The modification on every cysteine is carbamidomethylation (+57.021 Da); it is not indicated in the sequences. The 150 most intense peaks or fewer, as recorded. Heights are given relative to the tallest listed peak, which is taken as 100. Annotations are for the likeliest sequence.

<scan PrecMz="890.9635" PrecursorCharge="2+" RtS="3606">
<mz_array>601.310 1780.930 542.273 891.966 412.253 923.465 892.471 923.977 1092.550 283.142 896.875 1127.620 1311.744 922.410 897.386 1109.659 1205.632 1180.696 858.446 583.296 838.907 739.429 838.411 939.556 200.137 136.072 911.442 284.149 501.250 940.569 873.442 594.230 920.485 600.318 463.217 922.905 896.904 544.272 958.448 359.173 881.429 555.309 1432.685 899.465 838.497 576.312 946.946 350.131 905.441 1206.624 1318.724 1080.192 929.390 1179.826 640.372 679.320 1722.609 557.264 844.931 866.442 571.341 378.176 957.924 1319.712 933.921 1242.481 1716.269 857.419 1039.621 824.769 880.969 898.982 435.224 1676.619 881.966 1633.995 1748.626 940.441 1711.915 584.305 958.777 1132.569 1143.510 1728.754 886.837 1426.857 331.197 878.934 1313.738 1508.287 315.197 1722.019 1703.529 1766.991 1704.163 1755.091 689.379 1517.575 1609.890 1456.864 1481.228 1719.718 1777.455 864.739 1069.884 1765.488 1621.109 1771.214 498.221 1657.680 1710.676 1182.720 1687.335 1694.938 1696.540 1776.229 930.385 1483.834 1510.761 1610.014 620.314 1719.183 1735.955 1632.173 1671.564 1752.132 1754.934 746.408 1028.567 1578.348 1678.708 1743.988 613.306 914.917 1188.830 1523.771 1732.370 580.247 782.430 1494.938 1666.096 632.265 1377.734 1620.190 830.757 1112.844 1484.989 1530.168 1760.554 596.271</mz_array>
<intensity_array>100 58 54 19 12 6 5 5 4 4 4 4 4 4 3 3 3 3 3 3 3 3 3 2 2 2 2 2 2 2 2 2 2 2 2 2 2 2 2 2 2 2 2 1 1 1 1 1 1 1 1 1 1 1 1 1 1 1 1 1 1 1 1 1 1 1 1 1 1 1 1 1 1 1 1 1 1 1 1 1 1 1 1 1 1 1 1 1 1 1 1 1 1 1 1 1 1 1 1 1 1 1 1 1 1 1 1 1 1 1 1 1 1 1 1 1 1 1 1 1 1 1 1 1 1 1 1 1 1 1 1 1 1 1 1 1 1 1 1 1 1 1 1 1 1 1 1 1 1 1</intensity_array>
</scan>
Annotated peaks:
1780.930 → precursor
1092.550 → y12
1205.632 → y13
463.217 → b4
576.312 → b5
350.131 → b3
1318.724 → y14
435.224 → a4
689.379 → b6
746.408 → b7
Suggested sequence: YDAIIIGGGPGGYSTAIR
Reliability: 0.60
Precursor neutral mass: 1779.912 Da

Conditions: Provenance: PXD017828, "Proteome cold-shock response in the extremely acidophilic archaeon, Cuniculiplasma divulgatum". The sample material stems from Cuniculiplasma divulgatum. The sample: strain: S5 (JCM 30642T); material: cells; medium: modified DSMZ medium 88. Proteins were digested with trypsin.